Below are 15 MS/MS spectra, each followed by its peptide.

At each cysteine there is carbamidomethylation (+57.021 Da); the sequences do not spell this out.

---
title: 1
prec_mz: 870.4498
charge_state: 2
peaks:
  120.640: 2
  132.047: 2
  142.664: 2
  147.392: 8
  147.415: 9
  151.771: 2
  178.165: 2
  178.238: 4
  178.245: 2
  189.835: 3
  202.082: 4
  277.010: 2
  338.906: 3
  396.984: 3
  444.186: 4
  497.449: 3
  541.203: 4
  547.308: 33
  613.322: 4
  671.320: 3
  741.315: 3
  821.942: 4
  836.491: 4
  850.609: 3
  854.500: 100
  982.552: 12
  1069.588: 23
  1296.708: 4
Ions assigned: y5 (547.31), y8 (854.50), y10 (982.55), y11 (1069.59), y13 (1296.71), b2 (202.08), b4 (444.19), b6 (671.32), y8-H2O (836.49), b5-NH3 (541.20), b7-NH3 (741.32)
Top candidate: NSNQNLSGAPPLPTTTK, 90%
Modified residues: none
Precursor error: +0.0 ppm
Backbone bonds with an ion: 6 of 16
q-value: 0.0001

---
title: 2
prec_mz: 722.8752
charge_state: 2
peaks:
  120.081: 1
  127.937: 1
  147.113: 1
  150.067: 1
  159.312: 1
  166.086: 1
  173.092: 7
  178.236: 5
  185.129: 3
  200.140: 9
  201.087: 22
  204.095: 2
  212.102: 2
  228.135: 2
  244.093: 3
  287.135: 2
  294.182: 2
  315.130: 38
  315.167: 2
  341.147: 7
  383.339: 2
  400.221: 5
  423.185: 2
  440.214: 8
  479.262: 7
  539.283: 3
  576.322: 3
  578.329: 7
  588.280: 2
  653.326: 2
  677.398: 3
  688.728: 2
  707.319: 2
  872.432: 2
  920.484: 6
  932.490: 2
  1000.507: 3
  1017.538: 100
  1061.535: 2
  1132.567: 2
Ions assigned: y1 (147.11), y2 (294.18), y4 (479.26), y5 (578.33), y6 (677.40), y8 (920.48), y9 (1017.54), b2 (201.09), b3 (315.13), y9-NH3 (1000.51), a2 (173.09), a3 (287.14), int NL-CO (200.14), int PN (212.10), int NL (228.14), int EN (244.09), int PNE (341.15), int PNEV (440.21), int PNEVV (539.28), int PNEVVN (653.33), imm(F) (120.08)
Top candidate: AENLPNEVVNAFK, 99%
Modified residues: none
Precursor error: +0.0 ppm
Backbone bonds with an ion: 9 of 12
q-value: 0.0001

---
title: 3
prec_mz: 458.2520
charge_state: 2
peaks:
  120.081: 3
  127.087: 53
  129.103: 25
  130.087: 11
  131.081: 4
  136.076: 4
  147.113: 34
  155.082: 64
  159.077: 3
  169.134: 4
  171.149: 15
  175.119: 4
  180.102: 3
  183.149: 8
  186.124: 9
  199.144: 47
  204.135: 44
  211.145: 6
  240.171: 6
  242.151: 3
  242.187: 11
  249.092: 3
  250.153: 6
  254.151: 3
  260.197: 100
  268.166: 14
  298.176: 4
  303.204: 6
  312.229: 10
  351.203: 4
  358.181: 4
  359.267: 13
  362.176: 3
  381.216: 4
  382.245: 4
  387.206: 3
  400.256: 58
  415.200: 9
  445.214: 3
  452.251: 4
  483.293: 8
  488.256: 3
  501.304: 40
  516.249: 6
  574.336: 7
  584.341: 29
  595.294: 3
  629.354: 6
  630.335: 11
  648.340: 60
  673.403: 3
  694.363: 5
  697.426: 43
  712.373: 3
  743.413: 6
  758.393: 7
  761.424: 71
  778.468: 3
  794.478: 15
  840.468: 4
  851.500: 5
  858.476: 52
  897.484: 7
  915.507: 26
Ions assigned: y1 (147.11), y2 (204.14), y3 (303.20), y4 (400.26), y5 (501.30), y6 (648.34), y7 (761.42), y7^2 (381.22), y8 (858.48), b2 (155.08), b3 (268.17), b4 (415.20), b5 (516.25), b7 (712.37), y1-H2O (129.10), y1-NH3 (130.09), y2-H2O (186.12), y4-H2O (382.25), y5-H2O (483.29), y5-H2O^2 (242.15), y6-CH4SO (584.34), y6-H2O (630.34), y7-CH4SO (697.43), y7-H2O (743.41), y8-CH4SO (794.48), y8-H2O (840.47), b3-H2O (250.15), b4-CH4SO (351.20), b5-CH4SO (452.25), b6-H2O (595.29), b7-H2O (694.36), a2 (127.09), a3 (240.17), a4 (387.21), a5 (488.26), int PL-CO (183.15), int PL (211.15), int M[Oxidation]T (249.09), int PVG (254.15), int TPV (298.18), int PLM[Oxidation] (358.18), int LM[Oxidation]T (362.18), int M[Oxidation]TPV (445.21)
Top candidate: GPLM[Oxidation]TPVGK, 99%
Modified residues: oxidation on M4
Precursor error: -0.1 ppm
Backbone bonds with an ion: 8 of 8
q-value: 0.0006

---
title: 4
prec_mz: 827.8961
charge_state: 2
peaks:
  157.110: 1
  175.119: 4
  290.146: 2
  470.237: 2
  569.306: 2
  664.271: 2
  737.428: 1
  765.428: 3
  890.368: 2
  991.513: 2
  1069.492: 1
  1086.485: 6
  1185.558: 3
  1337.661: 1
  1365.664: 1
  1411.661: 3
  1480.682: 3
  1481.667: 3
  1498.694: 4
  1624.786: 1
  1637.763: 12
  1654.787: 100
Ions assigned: y1 (175.12), y2 (290.15), y5 (664.27), y7 (890.37), y9 (1086.49), y10 (1185.56), y12 (1411.66), y13 (1498.69), b4 (470.24), b5 (569.31), b7 (765.43), b9 (991.51), b12 (1365.66), b13 (1480.68), y1-H2O (157.11), y13-NH3 (1481.67), a7 (737.43), a12 (1337.66), precursor (1654.79)
Top candidate: RSPEVPVPEMNEDR, 99%
Modified residues: none
Precursor error: -0.3 ppm
Backbone bonds with an ion: 8 of 13
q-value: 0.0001

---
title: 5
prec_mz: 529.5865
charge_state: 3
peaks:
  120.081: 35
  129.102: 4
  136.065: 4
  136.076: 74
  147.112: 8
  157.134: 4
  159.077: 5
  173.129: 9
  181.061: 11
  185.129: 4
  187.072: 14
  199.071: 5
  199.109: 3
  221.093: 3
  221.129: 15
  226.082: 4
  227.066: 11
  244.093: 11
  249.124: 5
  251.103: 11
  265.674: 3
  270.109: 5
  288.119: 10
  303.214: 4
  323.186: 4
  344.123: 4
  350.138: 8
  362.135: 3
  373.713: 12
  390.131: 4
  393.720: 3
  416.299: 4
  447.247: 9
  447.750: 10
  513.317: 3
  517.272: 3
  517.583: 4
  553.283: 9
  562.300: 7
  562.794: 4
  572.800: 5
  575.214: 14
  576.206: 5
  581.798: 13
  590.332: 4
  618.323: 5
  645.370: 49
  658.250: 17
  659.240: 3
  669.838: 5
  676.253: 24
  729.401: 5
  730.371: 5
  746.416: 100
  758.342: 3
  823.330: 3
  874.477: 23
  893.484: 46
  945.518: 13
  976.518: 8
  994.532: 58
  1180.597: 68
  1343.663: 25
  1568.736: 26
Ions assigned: y1 (147.11), y2 (303.21), y3 (416.30), y4^2 (265.67), y5 (645.37), y5^2 (323.19), y6 (746.42), y6^2 (373.71), y7 (893.48), y7^2 (447.25), y8 (994.53), y10 (1180.60), y11 (1343.66), b2 (244.09), y1-H2O (129.10), y4-NH3 (513.32), y8-H2O (976.52), y9-H2O^2 (553.28), y10-H2O^2 (581.80), b2-H2O (226.08), b2-NH3 (227.07), b3-NH3 (390.13), b5-H2O (575.21), b6-H2O (676.25), b7-H2O (823.33), int GE-CO (159.08), int GE (187.07), int YG (221.09), int TF-CO (221.13), int TF (249.12), int GET-H2O (270.11), int GET (288.12), int YGE (350.14), imm(F) (120.08), imm(Y) (136.08), y7^2 13C (447.75)
Top candidate: QDYGETFTDNIRK, 99%
Modified residues: none
Precursor error: +0.3 ppm
Backbone bonds with an ion: 10 of 12
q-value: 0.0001

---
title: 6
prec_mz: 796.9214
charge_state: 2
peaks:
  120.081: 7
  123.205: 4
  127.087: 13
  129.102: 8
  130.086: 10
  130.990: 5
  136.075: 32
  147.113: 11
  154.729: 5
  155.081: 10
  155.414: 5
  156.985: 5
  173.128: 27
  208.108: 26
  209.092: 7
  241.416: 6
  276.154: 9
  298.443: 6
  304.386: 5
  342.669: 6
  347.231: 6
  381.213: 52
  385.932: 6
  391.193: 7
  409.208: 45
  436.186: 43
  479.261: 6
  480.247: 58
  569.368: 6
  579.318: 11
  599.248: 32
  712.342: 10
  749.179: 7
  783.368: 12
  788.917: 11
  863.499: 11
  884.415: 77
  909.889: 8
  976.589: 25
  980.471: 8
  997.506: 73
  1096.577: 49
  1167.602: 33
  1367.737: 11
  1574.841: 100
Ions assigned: y1 (147.11), y2 (276.15), y3 (436.19), y4 (599.25), y5 (712.34), y6 (783.37), y7 (884.42), y8 (997.51), y9 (1096.58), y10 (1167.60), y12 (1367.74), y1-H2O (129.10), y1-NH3 (130.09), y8-NH3 (980.47), b2-H2O (208.11), b2-NH3 (209.09), b4-NH3 (409.21), b5-H2O (479.26), b5-NH3 (480.25), b6-NH3 (579.32), b9-H2O (863.50), b10-H2O (976.59), imm(Y) (136.08)
Top candidate: QPSIAVITALYCEK, 99%
Modified residues: only the fixed ones
Precursor error: +0.2 ppm
Backbone bonds with an ion: 11 of 13
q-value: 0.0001

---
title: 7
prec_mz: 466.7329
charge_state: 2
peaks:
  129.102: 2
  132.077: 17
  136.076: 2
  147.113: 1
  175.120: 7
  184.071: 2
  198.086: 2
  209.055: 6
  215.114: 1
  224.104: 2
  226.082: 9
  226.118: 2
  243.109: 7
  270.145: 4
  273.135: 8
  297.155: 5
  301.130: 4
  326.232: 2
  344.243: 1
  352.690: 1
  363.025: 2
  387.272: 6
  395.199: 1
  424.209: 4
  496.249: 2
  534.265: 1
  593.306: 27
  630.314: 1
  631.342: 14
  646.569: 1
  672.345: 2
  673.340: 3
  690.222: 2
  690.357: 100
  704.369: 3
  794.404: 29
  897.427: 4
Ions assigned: y1 (175.12), y4 (496.25), y5 (593.31), y5^2 (297.16), y6 (690.36), b2 (243.11), y6-H2O (672.35), y6-NH3 (673.34), b2-NH3 (226.08), a2 (215.11), int QP (226.12)
Top candidate: NQPPSFSR, 95%
Modified residues: none
Precursor error: +0.1 ppm
Backbone bonds with an ion: 4 of 7
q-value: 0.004

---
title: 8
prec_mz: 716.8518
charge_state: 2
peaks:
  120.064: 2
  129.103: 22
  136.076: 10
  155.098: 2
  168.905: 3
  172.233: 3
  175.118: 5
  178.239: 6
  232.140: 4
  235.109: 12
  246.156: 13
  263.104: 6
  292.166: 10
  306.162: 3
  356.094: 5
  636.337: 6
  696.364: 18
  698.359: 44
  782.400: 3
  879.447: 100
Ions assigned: y1 (175.12), y2 (232.14), y7 (782.40), y8 (879.45), b2 (263.10), a2 (235.11), int YK (292.17), imm(Y) (136.08)
Top candidate: DFYKPHANVEGR, 90%
Modified residues: none
Precursor error: -0.3 ppm
Backbone bonds with an ion: 5 of 11
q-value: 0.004

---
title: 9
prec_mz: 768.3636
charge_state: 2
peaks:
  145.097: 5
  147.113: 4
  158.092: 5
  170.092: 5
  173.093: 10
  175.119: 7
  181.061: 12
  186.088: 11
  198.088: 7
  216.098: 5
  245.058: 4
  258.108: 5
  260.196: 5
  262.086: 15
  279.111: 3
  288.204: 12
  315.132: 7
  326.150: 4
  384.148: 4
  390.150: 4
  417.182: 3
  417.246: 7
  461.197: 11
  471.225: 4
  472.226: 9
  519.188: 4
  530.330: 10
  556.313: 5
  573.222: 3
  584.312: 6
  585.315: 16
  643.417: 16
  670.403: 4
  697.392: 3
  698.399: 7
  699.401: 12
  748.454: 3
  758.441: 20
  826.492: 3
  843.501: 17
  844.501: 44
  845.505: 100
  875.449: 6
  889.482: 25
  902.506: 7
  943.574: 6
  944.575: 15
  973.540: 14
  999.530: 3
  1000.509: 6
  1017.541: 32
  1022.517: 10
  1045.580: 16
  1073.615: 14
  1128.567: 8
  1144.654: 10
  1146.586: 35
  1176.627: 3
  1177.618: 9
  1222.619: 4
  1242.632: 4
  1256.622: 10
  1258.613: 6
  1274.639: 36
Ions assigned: y1 (175.12), y2 (288.20), y3 (417.25), y4 (530.33), y5 (643.42), y6 (758.44), y7 (889.48), y8 (1017.54), y9 (1146.59), y10 (1274.64), b2 (262.09), b4 (519.19), y1-NH3 (158.09), y8-H2O (999.53), y8-NH3 (1000.51), y9-H2O (1128.57), y10-H2O (1256.62), b2-CH4SO (198.09), b2-NH3 (245.06)
Top candidate: NM[Oxidation]QEQMDILELR, 99%
Modified residues: oxidation on M2
Precursor error: +0.4 ppm
Backbone bonds with an ion: 10 of 11
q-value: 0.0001

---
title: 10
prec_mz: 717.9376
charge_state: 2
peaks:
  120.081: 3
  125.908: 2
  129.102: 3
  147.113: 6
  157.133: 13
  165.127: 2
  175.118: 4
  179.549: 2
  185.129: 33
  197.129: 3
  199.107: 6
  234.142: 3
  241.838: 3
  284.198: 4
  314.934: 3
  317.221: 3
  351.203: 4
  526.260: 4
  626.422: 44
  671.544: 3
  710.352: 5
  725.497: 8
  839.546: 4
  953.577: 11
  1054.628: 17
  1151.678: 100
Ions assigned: y1 (147.11), y3 (317.22), y6 (626.42), y7 (725.50), y8 (839.55), y9 (953.58), y10 (1054.63), y11 (1151.68), b2 (185.13), b3 (284.20), y1-H2O (129.10), a2 (157.13), int VP (197.13), int PT (199.11), int PTNNV (526.26)
Top candidate: ALVPTNNVPVLGIK, 99%
Modified residues: none
Precursor error: +0.0 ppm
Backbone bonds with an ion: 9 of 13
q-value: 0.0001

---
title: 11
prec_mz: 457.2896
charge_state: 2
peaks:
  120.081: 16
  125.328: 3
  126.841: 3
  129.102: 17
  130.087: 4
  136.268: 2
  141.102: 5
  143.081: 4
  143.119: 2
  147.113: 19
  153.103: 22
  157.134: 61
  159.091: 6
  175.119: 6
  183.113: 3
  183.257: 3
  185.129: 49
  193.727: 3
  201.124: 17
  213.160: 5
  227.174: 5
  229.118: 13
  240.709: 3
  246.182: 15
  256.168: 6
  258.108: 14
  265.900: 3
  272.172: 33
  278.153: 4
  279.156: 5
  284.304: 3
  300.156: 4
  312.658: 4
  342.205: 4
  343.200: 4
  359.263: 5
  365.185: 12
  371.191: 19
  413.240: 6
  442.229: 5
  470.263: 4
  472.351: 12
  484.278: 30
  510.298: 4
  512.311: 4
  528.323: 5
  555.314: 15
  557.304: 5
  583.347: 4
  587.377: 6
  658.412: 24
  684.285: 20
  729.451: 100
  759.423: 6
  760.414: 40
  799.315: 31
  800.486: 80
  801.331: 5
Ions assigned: y1 (147.11), y2 (246.18), y3 (359.26), y4 (472.35), y5 (587.38), y6 (658.41), y7 (729.45), y8 (800.49), b2 (185.13), b3 (256.17), b5 (442.23), b6 (555.31), y1-H2O (129.10), y1-NH3 (130.09), a2 (157.13), int AA (143.08), int DL-CO (201.12), int LV (213.16), int LL (227.17), int DL (229.12), int AAD (258.11), int ADL (300.16), int DLL (342.21), int AADL (371.19), int ADLL (413.24)
Top candidate: LAAADLLVK, 99%
Modified residues: none
Precursor error: +0.3 ppm
Backbone bonds with an ion: 8 of 8
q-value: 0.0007

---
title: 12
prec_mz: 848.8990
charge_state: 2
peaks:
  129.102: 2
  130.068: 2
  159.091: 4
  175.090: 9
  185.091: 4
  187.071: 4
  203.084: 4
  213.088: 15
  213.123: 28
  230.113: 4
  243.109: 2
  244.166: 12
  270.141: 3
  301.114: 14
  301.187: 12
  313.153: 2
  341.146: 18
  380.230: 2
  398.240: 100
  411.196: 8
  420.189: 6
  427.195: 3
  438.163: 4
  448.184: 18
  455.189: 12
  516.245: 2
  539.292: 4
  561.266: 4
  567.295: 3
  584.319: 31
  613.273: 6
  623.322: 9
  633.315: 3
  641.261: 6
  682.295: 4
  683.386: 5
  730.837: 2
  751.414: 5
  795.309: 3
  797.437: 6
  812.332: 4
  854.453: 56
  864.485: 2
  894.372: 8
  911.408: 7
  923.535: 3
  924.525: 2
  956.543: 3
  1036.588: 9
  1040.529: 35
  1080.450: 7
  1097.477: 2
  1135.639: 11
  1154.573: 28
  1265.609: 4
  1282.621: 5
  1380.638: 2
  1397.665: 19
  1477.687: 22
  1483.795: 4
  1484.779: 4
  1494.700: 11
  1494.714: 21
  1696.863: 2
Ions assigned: y2 (244.17), y3 (301.19), y4 (398.24), y5 (584.32), y6 (683.39), y7 (797.44), y8 (854.45), y9 (1040.53), y10 (1154.57), y11 (1282.62), y12 (1397.67), y13 (1494.71), b2 (203.08), y1-H2O (129.10), y4-H2O (380.23), y5-NH3 (567.30), y11-NH3 (1265.61), y12-NH3 (1380.64), y13-NH3 (1477.69), a2 (175.09), int PD-CO (185.09), int PD (213.09), int QN (243.11), int PDQ (341.15), int PDQN (455.19), imm(W) (159.09)
Top candidate: MAPDQNWGNVWPGPK, 99%
Modified residues: none
Precursor error: +0.4 ppm
Backbone bonds with an ion: 12 of 14
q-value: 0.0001

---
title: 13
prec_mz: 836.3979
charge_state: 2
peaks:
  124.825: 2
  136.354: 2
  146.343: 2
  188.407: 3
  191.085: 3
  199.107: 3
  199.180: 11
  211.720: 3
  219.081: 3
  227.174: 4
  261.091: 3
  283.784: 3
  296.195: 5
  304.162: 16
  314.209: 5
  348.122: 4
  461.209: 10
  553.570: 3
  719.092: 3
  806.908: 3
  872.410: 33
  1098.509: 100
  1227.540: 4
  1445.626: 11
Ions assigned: y2 (304.16), y8 (872.41), y10 (1098.51), y11 (1227.54), y13 (1445.63), b2 (227.17), b3 (314.21), b3-H2O (296.20), a2 (199.18), int SM-CO (191.09), int TP (199.11), int SM (219.08), int ME (261.09), int SME (348.12), int LSME (461.21)
Top candidate: ILSMEPEPASTPDER, 90%
Modified residues: none
Precursor error: -0.5 ppm
Backbone bonds with an ion: 6 of 14
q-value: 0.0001

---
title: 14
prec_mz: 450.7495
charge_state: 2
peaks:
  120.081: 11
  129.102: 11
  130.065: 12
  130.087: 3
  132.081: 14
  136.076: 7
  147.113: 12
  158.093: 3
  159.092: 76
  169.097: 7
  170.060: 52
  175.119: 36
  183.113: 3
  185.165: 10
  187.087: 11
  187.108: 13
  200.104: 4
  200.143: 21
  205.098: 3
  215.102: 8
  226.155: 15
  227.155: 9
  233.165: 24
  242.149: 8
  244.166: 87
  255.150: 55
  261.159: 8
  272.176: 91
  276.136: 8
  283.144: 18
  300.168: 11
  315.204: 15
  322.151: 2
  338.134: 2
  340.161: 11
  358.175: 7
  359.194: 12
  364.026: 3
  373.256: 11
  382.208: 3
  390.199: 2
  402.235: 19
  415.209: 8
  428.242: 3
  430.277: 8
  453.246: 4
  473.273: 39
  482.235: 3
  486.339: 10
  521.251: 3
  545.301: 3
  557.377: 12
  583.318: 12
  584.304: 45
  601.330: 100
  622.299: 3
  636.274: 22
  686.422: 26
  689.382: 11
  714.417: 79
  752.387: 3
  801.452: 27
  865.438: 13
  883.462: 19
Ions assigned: y1 (147.11), y2 (244.17), y3 (315.20), y4 (402.24), y5 (473.27), y6 (601.33), y7 (714.42), b2 (300.17), y1-H2O (129.10), y1-NH3 (130.09), y2-H2O (226.16), y6-H2O (583.32), y6-NH3 (584.30), b4-NH3 (482.24), a2 (272.18), int AP (169.10), int QA (200.10), int LQ (242.15), int QASA (358.18), imm(W) (159.09)
Top candidate: WLQASAPK, 99%
Modified residues: none
Precursor error: -2.3 ppm
Backbone bonds with an ion: 7 of 7
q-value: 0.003

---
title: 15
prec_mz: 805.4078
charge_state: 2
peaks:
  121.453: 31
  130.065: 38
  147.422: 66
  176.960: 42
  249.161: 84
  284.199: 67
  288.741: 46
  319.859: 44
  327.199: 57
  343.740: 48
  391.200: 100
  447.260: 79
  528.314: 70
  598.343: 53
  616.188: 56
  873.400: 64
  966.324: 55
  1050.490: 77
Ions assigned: y3 (391.20), y9 (1050.49), b3 (284.20), b4 (447.26), y8-CH4SO (873.40)
Top candidate: GLIYLLDSTQDPM[Oxidation]K, 90%
Modified residues: oxidation on M13
Precursor error: -3.6 ppm
Backbone bonds with an ion: 4 of 13
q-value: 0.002

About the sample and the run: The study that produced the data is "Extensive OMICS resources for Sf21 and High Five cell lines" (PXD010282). Species in the dataset: Spodoptera frugiperda and Trichoplusia ni. The digesting enzyme was trypsin. Note that fragments of known charge are reported as if singly charged.